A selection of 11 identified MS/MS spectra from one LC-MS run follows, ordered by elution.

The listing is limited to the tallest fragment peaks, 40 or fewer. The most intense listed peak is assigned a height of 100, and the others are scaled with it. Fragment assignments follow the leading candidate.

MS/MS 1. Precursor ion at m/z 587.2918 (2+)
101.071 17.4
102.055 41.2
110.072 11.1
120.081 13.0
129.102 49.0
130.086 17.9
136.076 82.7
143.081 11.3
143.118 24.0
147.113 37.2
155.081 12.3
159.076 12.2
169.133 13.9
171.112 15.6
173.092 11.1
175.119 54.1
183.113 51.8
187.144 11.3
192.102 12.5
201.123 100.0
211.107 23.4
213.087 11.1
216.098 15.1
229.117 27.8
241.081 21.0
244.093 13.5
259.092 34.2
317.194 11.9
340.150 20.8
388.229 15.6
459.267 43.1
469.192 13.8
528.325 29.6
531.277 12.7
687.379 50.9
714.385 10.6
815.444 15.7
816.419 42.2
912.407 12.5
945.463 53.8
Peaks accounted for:
mz,ion
102.055,a1
143.081,internal-AA
175.119,y1
201.123,a2
211.107,b2-H2O
229.117,b2
241.081,internal-EE-H2O
259.092,internal-EE
317.194,y3
340.150,b3-H2O
388.229,y4
459.267,y5
469.192,b4-H2O
687.379,y7
816.419,y8
945.463,y9
First choice: EVEEVEAAAAR
Match probability: 99%
Could also be: -
Mods: none
Explained intensity: 52%
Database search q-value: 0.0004
From protein: VDE lipocalin domain-containing protein (D9Q98_007391, A0A9D4TLC2)
Residues: 423-433

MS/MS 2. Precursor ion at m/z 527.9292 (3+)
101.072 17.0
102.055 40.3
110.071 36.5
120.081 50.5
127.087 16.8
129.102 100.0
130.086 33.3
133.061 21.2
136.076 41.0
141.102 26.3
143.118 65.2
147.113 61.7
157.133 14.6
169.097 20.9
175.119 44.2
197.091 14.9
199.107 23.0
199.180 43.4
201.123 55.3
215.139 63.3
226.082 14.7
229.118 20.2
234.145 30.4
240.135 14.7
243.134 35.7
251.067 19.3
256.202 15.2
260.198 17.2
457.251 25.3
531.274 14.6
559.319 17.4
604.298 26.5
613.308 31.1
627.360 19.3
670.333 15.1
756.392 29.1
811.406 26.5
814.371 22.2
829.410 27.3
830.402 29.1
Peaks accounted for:
mz,ion
102.055,immonium E
110.071,immonium H
129.102,y1-H2O
130.086,y1-NH3
147.113,y1
215.139,a2
234.145,y2
243.134,b2
604.298,y11-H2O²⁺
613.308,y11²⁺
670.333,y12²⁺
First choice: LENPDTHEAIDLSK
Match probability: 90%
Could also be: -
Mods: none
Explained intensity: 38%
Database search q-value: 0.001
From protein: MI domain-containing protein (D9Q98_009630, A0A9D4TFM1)
Residues: 399-412

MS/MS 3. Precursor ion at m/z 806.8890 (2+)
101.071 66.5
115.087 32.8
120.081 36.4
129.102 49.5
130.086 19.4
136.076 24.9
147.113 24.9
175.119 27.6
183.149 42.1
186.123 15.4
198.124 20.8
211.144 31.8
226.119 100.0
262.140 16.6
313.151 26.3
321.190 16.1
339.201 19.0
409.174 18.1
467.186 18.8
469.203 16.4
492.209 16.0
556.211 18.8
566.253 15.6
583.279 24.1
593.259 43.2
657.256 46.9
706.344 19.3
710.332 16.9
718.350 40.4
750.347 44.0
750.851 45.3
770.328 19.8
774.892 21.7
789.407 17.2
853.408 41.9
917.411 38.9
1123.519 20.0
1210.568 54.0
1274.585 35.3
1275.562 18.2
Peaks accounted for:
mz,ion
101.071,immonium Q
120.081,immonium F
129.102,y1-H2O
130.086,y1-NH3
147.113,y1
183.149,a2
211.144,b2
262.140,y2
313.151,internal-PQS
321.190,b3-H2O
339.201,b3
409.174,y3
492.209,y4-CH4SO
556.211,y4
593.259,y5-CH4SO
657.256,y5
706.344,y6-CH4SO
718.350,y13-CH4SO²⁺
750.347,y13²⁺
750.851,y13²⁺ 13C
774.892,parent-CH4SO²⁺
853.408,y7-CH4SO
917.411,y7
1274.585,y11
First choice: LPQSGNVFITM(+15.99)M(+15.99)DK
Match probability: 99%
Could also be: -
Mods: oxidation on M11 and oxidation on M12
Explained intensity: 64%
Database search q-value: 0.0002
From protein: Carbamoyl phosphate synthase arginine-specific large chain, chloroplastic (D9Q98_008071, A0A9D4YTS2)
Residues: 1023-1036

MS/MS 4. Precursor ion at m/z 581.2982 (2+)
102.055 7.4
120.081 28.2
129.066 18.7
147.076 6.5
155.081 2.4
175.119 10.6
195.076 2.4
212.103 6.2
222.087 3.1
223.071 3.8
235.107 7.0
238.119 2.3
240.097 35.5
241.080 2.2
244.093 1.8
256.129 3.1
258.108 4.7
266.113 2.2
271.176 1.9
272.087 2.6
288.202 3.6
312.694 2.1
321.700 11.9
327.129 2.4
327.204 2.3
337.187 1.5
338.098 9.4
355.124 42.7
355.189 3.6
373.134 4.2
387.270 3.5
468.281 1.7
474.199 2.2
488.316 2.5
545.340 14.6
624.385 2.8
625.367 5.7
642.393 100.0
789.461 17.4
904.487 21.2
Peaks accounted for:
mz,ion
102.055,a1
120.081,immonium F
155.081,internal-PG
175.119,y1
238.119,internal-PGT-H2O
240.097,b2-H2O
241.080,b2-NH3
244.093,internal-QD
256.129,internal-PGT
258.108,b2
271.176,y2-NH3
288.202,y2
312.694,y6-H2O²⁺
321.700,y6²⁺
355.124,b3-H2O
373.134,b3
387.270,y3
468.281,internal-PGTVL
488.316,y4
545.340,y5
624.385,y6-H2O
625.367,y6-NH3
642.393,y6
789.461,y7
904.487,y8
First choice: EQDFPGTVLR
Match probability: 99%
Could also be: -
Mods: none
Explained intensity: 82%
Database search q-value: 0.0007
From protein: PsbP C-terminal domain-containing protein (D9Q98_003781, A0A9D4YXG9)
Residues: 100-109

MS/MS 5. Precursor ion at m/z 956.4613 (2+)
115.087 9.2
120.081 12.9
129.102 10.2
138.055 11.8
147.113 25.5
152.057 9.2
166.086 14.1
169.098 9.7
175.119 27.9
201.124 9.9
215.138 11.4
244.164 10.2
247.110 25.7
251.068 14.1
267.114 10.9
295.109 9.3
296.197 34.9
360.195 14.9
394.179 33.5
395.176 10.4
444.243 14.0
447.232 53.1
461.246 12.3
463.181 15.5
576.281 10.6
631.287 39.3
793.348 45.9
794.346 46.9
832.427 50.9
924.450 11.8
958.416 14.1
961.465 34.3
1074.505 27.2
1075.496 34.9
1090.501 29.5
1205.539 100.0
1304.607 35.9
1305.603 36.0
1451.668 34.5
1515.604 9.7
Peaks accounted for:
mz,ion
120.081,immonium F
175.119,y1
201.124,internal-TV
215.138,b2
247.110,internal-VM(+15.99)
267.114,internal-M(+15.99)F-CO
295.109,internal-M(+15.99)F
296.197,b3-H2O
360.195,y3
394.179,internal-VM(+15.99)F
447.232,y4
461.246,b4
832.427,y8
961.465,y9
1090.501,y10
1205.539,y11
1304.607,y12
1305.603,y12 13C
1451.668,y13
First choice: LTVM(+15.99)FVDEEGQTVSGQR
Match probability: 99%
Could also be: -
Mods: oxidation on M4
Explained intensity: 59%
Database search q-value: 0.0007
From protein: Glycosyl hydrolase family 32 N-terminal domain-containing protein (D9Q98_000488, A0A9D4TYH1)
Residues: 116-132

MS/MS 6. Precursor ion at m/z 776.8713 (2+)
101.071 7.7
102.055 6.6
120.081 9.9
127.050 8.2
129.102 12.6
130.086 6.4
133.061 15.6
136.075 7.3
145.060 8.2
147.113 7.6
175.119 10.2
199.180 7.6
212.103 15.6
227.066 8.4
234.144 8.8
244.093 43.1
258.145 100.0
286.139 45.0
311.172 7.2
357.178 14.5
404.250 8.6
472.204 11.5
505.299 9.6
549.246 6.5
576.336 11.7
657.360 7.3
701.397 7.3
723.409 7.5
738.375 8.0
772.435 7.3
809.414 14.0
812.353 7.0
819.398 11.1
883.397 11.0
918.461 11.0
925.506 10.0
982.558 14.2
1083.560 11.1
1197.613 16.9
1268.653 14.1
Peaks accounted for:
mz,ion
101.071,immonium Q
120.081,immonium F
129.102,y1-H2O
130.086,y1-NH3
147.113,y1
227.066,b2-NH3
244.093,b2
357.178,b3
472.204,b4
812.353,y7
819.398,y8-CH4SO
883.397,y8
918.461,y9-CH4SO
First choice: DQLDVVAGM(+15.99)DQFAK
Match probability: 90%
Could also be: -
Mods: oxidation on M9
Explained intensity: 29%
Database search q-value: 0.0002
From protein: Plastid acyl-ACP desaturase (D9Q98_008797, A0A9D4TIP6)
Residues: 138-151

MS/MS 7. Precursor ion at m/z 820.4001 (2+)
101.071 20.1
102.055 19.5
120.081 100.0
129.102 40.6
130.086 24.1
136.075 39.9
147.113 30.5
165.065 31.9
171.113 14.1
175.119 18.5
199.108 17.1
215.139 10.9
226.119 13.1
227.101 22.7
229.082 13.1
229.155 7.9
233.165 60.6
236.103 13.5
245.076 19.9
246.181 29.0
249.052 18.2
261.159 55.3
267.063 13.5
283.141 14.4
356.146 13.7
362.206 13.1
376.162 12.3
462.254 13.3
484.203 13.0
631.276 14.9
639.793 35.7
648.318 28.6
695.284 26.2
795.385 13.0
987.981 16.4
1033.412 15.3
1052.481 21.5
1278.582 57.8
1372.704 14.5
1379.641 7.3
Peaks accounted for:
mz,ion
101.071,immonium Q
102.055,immonium E
120.081,immonium F
129.102,y1-H2O
130.086,y1-NH3
147.113,y1
171.113,internal-TP-CO
199.108,internal-TP
215.139,internal-LT
227.101,internal-PE
229.155,y2-NH3
233.165,a2
246.181,y2
261.159,b2
356.146,internal-PEE
362.206,b3
462.254,y4
484.203,internal-PEEQ
631.276,y11-NH3²⁺
639.793,y11²⁺
648.318,y6
795.385,y7
1052.481,y9
1278.582,y11
1379.641,y12
First choice: FLTPEEQFGETDVK
Match probability: 90%
Could also be: -
Mods: none
Explained intensity: 71%
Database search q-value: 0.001
From protein: Crossover junction endonuclease MUS81-like HHH domain-containing protein (D9Q98_005442, A0A9D4TM90)
Residues: 288-301

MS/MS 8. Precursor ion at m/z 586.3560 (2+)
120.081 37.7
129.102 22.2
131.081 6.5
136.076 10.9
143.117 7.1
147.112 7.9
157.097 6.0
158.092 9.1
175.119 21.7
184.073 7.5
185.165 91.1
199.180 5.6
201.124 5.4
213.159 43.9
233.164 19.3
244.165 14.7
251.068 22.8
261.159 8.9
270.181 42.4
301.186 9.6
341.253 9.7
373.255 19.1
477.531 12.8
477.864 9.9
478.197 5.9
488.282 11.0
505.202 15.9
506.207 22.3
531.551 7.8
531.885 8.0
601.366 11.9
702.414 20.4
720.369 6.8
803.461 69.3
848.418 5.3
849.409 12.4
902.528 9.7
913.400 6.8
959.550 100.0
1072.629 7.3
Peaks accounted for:
mz,ion
129.102,internal-GV-CO
157.097,internal-GV
158.092,y1-NH3
175.119,y1
185.165,a2
201.124,internal-VT
213.159,b2
270.181,b3
301.186,y5²⁺
373.255,y3
488.282,y4
601.366,y5
702.414,y6
803.461,y7
902.528,y8
959.550,y9
1072.629,y10
First choice: VLGVTTLDVVR
Match probability: 99%
Could also be: -
Mods: none
Explained intensity: 65%
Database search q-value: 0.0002
From protein: Malate dehydrogenase (D9Q98_004174, A0A9D4TRC9)
Residues: 170-180

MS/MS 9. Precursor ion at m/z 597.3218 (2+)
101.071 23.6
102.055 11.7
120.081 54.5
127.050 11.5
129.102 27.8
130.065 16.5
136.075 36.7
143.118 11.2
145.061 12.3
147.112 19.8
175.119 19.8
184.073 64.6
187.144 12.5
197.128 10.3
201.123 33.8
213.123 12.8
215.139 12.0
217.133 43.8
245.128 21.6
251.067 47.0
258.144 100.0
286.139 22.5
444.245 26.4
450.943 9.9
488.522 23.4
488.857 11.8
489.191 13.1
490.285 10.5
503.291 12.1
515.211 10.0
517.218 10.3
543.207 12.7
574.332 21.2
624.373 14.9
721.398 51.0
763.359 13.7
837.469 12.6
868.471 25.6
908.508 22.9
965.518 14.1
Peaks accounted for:
mz,ion
101.071,immonium Q
120.081,immonium F
175.119,y1
201.123,a2
503.291,y4
574.332,y5
721.398,y6
868.471,y7
965.518,y8
First choice: DLPFFASQLR
Match probability: 99%
Could also be: -
Mods: none
Explained intensity: 27%
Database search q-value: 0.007
From protein: Malate dehydrogenase (D9Q98_001635, A0A9D4YZW6)
Residues: 293-302

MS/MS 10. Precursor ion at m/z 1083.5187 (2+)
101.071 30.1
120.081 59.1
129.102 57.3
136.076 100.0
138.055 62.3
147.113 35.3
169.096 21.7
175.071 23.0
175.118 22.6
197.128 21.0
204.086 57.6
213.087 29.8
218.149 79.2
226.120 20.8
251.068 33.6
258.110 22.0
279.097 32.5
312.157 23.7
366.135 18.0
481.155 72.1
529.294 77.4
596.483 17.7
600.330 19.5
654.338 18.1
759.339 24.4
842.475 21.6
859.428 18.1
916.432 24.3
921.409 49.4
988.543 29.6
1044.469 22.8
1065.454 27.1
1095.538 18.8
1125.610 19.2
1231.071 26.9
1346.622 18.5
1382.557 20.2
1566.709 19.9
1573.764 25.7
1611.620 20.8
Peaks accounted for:
mz,ion
120.081,immonium F
129.102,y1-H2O
136.076,immonium Y
147.113,y1
169.096,internal-AP
175.071,a2
213.087,internal-PD
218.149,y2
279.097,internal-YD
312.157,internal-PDV
366.135,b3
481.155,b4
529.294,y5
600.330,y6
654.338,y7-NH3
988.543,y10
1125.610,y11
1382.557,b13
1566.709,b15
First choice: DSYDIGEGFGHFGIAAPDVAK
Match probability: 90%
Could also be: -
Mods: none
Explained intensity: 56%
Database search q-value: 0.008
From protein: lactoylglutathione lyase (D9Q98_003052, A0A9D4TVW1)
Residues: 111-131

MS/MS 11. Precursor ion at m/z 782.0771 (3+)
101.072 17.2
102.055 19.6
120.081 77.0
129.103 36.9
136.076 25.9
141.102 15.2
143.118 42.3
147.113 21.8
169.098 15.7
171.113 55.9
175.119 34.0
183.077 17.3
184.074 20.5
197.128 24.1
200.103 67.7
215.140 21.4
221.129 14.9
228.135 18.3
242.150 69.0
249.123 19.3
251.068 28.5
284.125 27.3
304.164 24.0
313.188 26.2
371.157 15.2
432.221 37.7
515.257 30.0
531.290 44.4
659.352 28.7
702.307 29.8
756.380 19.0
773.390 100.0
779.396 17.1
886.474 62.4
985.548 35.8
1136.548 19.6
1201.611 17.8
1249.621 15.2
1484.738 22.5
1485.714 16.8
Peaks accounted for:
mz,ion
101.072,immonium Q
102.055,immonium E
120.081,immonium F
141.102,internal-PA-CO
143.118,a2
169.098,internal-PA
171.113,b2
175.119,y1
197.128,internal-IT-H2O
215.140,internal-IT
221.129,internal-TF-CO
228.135,internal-LN
242.150,b3
249.123,internal-TF
284.125,internal-PAD
304.164,y2
371.157,internal-SPAD
432.221,y3
531.290,y4
659.352,y5
773.390,y6
886.474,y7
985.548,y8
1201.611,y10
1484.738,y13
First choice: GLAITFVASPADSEVLNQVQER
Match probability: 99%
Could also be: -
Mods: none
Explained intensity: 69%
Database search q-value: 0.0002
From protein: RNA helicase (D9Q98_009417, A0A9D4TF69)
Residues: 394-415

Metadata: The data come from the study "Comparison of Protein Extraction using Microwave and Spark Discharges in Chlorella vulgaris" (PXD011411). Taxonomy: Chlorella vulgaris. Recorded for this sample: material: whole cells; treatment: spark discharge; extract: pellet; time: directly processed. The peptides come from proteins digested with trypsin. Fragmentation: HCD; instrument: Q Exactive.